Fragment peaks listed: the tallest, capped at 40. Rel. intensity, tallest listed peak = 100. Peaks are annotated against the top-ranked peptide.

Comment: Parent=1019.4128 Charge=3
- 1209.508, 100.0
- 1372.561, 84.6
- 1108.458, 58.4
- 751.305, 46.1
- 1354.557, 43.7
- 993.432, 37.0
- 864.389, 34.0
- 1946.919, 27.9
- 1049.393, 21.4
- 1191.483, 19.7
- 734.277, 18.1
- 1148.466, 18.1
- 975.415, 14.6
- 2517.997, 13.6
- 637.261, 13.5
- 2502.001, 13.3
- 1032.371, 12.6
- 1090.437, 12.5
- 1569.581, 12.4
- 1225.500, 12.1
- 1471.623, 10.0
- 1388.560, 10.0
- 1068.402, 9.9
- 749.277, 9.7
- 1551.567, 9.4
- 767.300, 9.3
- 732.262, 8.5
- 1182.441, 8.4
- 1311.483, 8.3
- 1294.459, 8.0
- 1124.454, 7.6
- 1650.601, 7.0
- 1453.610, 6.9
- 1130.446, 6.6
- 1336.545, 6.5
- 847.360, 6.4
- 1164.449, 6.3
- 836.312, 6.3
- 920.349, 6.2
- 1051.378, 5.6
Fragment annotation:
mz,ion
637.261,y5
751.305,y6 +N
864.389,y7 +I
993.432,y8 +E
1108.458,y9 +D
1209.508,y10 +T
1372.561,y11 +Y
749.277,b6
836.312,b7 +S
734.277,y6-NH3
847.360,y7-NH3
975.415,y8-H2O
1090.437,y9-H2O
1354.557,y11-H2O
1388.560,y23-H2O++
First choice: MMNQPM(ox)STM(ox)NEEEVYTDEINSEDMR
Estimated probability: 0.30
Close rivals: M(ox)MNQPMSTM(ox)NEEEVYTDEINSEDMR - 0.30; MM(ox)NQPMSTM(ox)NEEEVYTDEINSEDMR - 0.25
The doubt is over which residue is modified.
Source protein: Exosporium cysteine rich protein (CdeC, Q18AS2); Position in protein: 11-35; Species: Clostridioides difficile; Observed mass: 3055.217 Da

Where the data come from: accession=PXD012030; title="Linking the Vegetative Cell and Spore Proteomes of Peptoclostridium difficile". The specimen is from Clostridioides difficile 630. Conditions of this sample: strain: 630; method: 15N metabolic labelling; ZIC-HILIC fractionation; nanoLC FT-ICR MS/MS. Proteins were digested with trypsin.